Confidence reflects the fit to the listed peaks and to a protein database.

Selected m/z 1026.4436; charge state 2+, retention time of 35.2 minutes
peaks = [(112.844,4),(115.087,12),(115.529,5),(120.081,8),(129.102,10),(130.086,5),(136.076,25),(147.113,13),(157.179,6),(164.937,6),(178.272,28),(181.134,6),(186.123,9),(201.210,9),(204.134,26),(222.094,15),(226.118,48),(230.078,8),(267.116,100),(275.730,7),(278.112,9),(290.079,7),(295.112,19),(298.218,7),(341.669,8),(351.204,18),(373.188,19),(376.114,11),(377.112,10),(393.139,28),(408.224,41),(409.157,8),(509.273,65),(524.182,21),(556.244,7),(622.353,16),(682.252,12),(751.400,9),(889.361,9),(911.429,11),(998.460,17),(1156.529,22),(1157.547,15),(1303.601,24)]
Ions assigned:
147.113,y1
204.134,y2
351.204,y3
408.224,y4
509.273,y5
622.353,y6
751.400,y7
911.429,y8
998.460,y9
1156.529,y11
1303.601,y12
295.112,b2
409.157,b3
524.182,b4
129.102,y1-H2O
130.086,y1-NH3
186.123,y2-H2O
267.116,a2
226.118,internal-PQ
230.078,internal-ND
278.112,internal-YN
290.079,internal-C[Carbamidomethyl]E
373.188,internal-PQF
377.112,internal-SC[Carbamidomethyl]E
393.139,internal-YND
120.081,imm F
136.076,imm Y
Call: MYNDPQFGTSC[Carbamidomethyl]EITGFGK
Match confidence: 99%
Modified residues: carbamidomethylation on C11
Formula: C89H130N22O30S2
Matched intensity: 78%
Backbone bonds with an ion: 14 of 17
From protein: Urokinase-type plasminogen activator (PLAU, P00749)
Taxon: Homo sapiens
Precursor neutral mass: 2050.873 Da
Peptide ends: one end was not made by the enzyme
Stretches of unproven order: M1-Y2, P5-Q6, G8-T9

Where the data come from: The sample was obtained from Homo sapiens. Sample details: material: conditioned medium; strain: follower subpopulation. Proteins were proteolysed with trypsin. MS/MS on Thermo Orbitrap Fusion Lumos Tribrid, fragmentation by HCD.